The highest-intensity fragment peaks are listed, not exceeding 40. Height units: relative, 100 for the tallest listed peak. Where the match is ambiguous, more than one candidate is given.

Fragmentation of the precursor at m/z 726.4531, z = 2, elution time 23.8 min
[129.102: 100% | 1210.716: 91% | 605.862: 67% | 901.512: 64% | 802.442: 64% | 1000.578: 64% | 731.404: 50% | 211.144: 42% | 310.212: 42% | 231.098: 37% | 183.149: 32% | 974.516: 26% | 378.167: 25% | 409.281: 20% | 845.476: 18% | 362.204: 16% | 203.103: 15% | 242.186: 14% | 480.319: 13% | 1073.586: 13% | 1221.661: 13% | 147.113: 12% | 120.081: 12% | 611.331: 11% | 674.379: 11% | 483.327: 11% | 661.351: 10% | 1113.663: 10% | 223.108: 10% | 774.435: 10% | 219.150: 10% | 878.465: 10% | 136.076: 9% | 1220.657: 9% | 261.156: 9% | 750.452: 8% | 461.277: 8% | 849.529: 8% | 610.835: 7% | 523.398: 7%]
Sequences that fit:
1. KIPIVVAGGGVVTNK 0.99
Theoretical neutral mass: 1450.8871 Da | Error: +3.1 ppm | Explained intensity: 72% | Cleavages seen: 11 of 14 | Taxon: Cellulophaga lytica
Marked peaks:
mz,ion
129.102,y1-H2O
147.113,y1
183.149,internal IP-CO
211.144,internal IP
242.186,b2
261.156,y2
310.212,internal PIV
362.204,y3
409.281,internal PIVV
461.277,y4
480.319,internal PIVVA
605.862,y13(2+)
674.379,y7
731.404,y8
802.442,y9
901.512,y10
1000.578,y11
1113.663,y12
1210.716,y13

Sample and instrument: Species in the dataset: Cellulophaga lytica and Pseudosulfitobacter pseudonitzschiae. Sample conditions: material: cells from agar colonies; medium: RMAR agar (1.2% agar). Enzyme used for proteolysis: trypsin. Measured on Orbitrap Exploris 480 (HCD).